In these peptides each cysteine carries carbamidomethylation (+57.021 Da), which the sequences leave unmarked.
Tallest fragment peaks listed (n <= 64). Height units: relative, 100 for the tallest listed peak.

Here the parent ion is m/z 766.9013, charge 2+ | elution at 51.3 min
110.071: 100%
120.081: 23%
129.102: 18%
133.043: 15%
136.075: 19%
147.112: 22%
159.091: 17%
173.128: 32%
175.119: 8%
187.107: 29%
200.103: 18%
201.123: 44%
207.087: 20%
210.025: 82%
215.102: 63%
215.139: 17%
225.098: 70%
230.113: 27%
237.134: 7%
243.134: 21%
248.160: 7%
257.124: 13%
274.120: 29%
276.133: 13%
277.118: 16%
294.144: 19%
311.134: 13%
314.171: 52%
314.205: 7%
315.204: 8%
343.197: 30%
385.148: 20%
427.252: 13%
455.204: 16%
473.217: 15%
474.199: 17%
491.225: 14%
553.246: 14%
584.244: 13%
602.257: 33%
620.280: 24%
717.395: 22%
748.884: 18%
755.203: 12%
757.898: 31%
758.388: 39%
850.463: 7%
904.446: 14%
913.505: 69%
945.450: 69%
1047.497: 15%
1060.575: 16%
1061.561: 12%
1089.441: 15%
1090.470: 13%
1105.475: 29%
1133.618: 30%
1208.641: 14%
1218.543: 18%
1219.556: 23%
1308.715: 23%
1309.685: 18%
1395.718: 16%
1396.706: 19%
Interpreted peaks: 147.112 -> y(1) +K, 248.160 -> y(2) +T, 913.505 -> y(9), 1060.575 -> y(10) +F, 1395.718 -> y(13) +STF, 225.098 -> b(2) +HS, 473.217 -> b(4) +TF, 620.280 -> b(5) +F, 129.102 -> y(1)-H2O, 207.087 -> b(2)-H2O, 455.204 -> b(4)-H2O, 757.898 -> parent-H2O^2+, 758.388 -> parent-NH3^2+, 257.124 -> internal-QGA, 110.071 -> imm H, 120.081 -> imm F
Ranked matches: {"HSTFFPALQGAQTK": 0.65, "anything else": 0.35}
Precursor neutral mass: 1531.788 Da

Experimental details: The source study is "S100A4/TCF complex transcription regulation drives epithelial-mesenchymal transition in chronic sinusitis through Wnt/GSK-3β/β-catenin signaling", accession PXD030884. Species: Homo sapiens. Experimental condition: material: nasal mucosa tissue; clinical group: chronic rhinosinusitis. Cleaved with trypsin. Measured on Q Exactive HF (HCD).